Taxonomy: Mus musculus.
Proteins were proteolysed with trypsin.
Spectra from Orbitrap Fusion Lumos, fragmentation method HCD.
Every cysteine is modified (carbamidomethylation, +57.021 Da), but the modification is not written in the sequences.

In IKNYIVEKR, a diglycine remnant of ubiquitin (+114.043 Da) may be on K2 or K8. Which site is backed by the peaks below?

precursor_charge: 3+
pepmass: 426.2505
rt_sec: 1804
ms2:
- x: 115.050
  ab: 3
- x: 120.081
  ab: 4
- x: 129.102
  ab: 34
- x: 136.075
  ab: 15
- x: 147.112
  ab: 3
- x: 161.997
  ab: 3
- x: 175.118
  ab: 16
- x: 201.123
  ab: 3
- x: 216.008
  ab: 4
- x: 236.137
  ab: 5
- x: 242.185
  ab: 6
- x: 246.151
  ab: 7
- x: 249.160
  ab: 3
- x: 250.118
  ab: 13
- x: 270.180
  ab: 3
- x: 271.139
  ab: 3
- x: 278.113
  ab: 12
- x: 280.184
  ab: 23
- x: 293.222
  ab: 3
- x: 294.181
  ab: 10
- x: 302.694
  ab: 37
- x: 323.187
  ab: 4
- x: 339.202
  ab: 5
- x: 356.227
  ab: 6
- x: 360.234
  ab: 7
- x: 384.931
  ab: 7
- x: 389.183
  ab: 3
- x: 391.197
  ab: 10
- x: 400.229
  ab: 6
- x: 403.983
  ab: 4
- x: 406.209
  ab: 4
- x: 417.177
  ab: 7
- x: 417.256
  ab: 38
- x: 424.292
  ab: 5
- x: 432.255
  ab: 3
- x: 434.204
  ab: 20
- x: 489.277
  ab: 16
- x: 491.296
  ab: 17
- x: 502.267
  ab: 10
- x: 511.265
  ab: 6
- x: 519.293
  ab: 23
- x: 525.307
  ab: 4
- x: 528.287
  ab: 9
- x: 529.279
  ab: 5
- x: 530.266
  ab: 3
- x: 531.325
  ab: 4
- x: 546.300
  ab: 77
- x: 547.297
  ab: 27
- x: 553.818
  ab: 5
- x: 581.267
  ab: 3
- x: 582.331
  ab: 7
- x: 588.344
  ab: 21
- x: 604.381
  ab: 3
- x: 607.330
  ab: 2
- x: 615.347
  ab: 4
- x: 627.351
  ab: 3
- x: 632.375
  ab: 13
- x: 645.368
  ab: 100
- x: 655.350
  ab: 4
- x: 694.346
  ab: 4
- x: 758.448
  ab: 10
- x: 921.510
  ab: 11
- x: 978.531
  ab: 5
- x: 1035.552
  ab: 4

What is seen for y2 at 417.256, y3 at 546.300 and y4 at 645.368 fits K8 and does not fit K2. Site: K8. Peptide: IKNYIVEK(+114.04)R.

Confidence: 99%
Peaks accounted for: {"y1": 175.12, "y2": 417.26, "y3": 546.30, "y4": 645.37, "y4++": 323.19, "y5": 758.45, "y6": 921.51, "y7": 1035.55, "y8++": 582.33, "b2": 242.19, "b3": 356.23, "b4": 519.29, "b5": 632.38, "y2-NH3": 400.23, "y3-H2O": 528.29, "y3-NH3": 529.28, "y4-H2O": 627.35, "b3-NH3": 339.20, "b4-NH3": 502.27, "b5-NH3": 615.35, "a4": 491.30, "a5": 604.38, "internal NY-CO": 250.12, "internal NY": 278.11, "internal NYI": 391.20, "internal KNY": 406.21, "imm(Y)": 136.08}